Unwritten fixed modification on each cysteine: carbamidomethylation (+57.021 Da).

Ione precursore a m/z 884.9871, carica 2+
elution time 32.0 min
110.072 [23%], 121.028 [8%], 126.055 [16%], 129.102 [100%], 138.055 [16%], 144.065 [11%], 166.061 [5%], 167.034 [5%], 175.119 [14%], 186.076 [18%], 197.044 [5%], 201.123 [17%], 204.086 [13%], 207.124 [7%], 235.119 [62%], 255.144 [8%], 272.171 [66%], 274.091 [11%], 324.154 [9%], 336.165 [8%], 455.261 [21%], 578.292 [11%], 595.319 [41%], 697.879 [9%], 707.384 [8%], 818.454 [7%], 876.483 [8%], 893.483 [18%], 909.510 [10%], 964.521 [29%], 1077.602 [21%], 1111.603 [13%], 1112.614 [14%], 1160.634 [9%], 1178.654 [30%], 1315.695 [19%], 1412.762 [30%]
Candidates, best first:
- EVKPHTLAGQLPPEPR	almost certain
Modified residues: none
Molecular formula: C79H129N23O23
Monoisotopic mass: 1767.9632 Da
Backbone bonds with an ion: 8 of 15
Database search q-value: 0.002
Observed mass: 1767.960 Da
Residues whose order the peaks leave open: E1-K3, P4-H5, G9-L11, P12-E14
Identified fragments: 110.07 immonium H | 175.12 y1+ | 201.12 a2+ | 207.12 int PH-CO | 235.12 int PH | 255.14 y2-NH3+ | 272.17 y2+ | 324.15 int PPE | 336.17 int PHT | 578.29 y5-NH3+ | 595.32 y5+ | 697.88 y13-H2O++ | 818.45 y7-H2O+ | 893.48 y8+ | 964.52 y9+ | 1077.60 y10+ | 1160.63 y11-H2O+ | 1178.65 y11+ | 1412.76 y13+

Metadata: Taxon: Mus musculus. Conditions of this sample: strain: CD1; material: plasma; extract: heparin-bound fraction; health: normal pancreas. Protein cleavage by trypsin. Analysis was carried out on Q Exactive.